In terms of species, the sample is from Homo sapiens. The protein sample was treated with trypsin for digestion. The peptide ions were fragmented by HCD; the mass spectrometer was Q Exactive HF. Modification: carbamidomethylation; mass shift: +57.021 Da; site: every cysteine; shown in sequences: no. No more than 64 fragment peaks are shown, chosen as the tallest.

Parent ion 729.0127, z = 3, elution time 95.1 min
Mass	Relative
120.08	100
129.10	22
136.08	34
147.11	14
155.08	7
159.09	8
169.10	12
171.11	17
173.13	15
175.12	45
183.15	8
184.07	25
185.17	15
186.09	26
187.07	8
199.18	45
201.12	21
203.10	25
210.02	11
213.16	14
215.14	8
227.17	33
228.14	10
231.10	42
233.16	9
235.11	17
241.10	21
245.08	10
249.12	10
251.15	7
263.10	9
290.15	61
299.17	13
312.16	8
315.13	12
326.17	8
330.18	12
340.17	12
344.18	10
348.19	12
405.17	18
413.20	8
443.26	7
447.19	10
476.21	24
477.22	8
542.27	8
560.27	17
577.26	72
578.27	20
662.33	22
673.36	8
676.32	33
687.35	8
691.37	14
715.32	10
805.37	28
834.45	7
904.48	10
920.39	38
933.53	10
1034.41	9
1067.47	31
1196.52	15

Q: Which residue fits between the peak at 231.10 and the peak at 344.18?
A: A gap of 113.08 fits leucine or isoleucine (L/I), residue mass 113.08.

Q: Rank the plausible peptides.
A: TEISFILGQEFDEVTADDR
Confidence in the match: 0.99

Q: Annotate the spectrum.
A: [(175.12, "y1 +R"), (290.15, "y2 +D"), (405.17, "y3 +D"), (476.21, "y4 +A"), (577.26, "y5 +T"), (676.32, "y6 +V"), (805.37, "y7 +E"), (920.39, "y8 +D"), (1067.47, "y9 +F"), (1196.52, "y10 +E"), (231.10, "b2 +TE"), (344.18, "b3 +I"), (691.37, "b6 +SFI"), (326.17, "b3-H2O"), (413.20, "b4-H2O"), (560.27, "b5-H2O"), (673.36, "b6-H2O"), (203.10, "a2"), (171.11, "int LG"), (173.13, "int IS-CO"), (186.09, "int GQ"), (187.07, "int AD"), (199.18, "int IL-CO"), (201.12, "int IS"), (227.17, "int IL"), (235.11, "int SF"), (245.08, "int DE"), (263.10, "int FD"), (299.17, "int LGQ"), (315.13, "int GQE"), (330.18, "int ISF-H2O"), (348.19, "int ISF"), (120.08, "imm. F")]

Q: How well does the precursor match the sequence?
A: The theoretical value, m/z 729.0147, yields a relative error of -2.7 ppm.

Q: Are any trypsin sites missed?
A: No.

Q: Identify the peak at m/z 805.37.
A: That peak, m/z 805.37, is y7: the last 7 residues (EVTADDR), charge 1+.

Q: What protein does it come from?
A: Fatty acid-binding protein, adipocyte (FABP4, P15090), residues 61 to 79.